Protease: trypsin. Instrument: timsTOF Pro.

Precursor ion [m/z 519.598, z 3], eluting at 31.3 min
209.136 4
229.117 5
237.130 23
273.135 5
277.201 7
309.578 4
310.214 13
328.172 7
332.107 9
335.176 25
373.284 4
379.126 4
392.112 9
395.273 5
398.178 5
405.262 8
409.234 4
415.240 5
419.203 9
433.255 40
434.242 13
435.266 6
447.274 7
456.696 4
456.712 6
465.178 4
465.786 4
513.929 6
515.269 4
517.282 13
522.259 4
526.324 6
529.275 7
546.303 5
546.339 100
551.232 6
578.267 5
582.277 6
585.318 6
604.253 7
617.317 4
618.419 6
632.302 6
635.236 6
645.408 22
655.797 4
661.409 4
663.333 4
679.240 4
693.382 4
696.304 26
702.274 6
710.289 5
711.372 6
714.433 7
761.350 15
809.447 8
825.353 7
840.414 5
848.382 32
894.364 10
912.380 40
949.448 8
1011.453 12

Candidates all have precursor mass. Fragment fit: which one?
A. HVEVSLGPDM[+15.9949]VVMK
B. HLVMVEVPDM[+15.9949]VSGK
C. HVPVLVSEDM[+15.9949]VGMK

It is C, HVPVLVSEDM[+15.9949]VGMK. Count the b and y ions that match: 1 for A, 0 for B and 11 for C.

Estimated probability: 0.99
Peak labels: [(546.34, "b(5)+"), (912.38, "y(8)+"), (433.26, "b(4)+"), (848.38, "y(8)-CH4SO+"), (696.30, "y(6)+"), (335.18, "y(3)+"), (237.13, "b(2)+"), (645.41, "b(6)+"), (761.35, "y(7)-CH4SO+"), (517.28, "y(5)-CH4SO+"), (310.21, "internal PVL"), (434.24, "y(4)+"), (1011.45, "y(9)+"), (894.36, "y(8)-H2O+"), (392.11, "internal EDM[+15.9949]"), (332.11, "internal SED"), (405.26, "a(4)+"), (714.43, "b(7)-H2O+"), (825.35, "y(7)+"), (513.93, "precursor-NH3+++"), (415.24, "b(4)-H2O+"), (209.14, "a(2)+"), (456.70, "y(8)++")]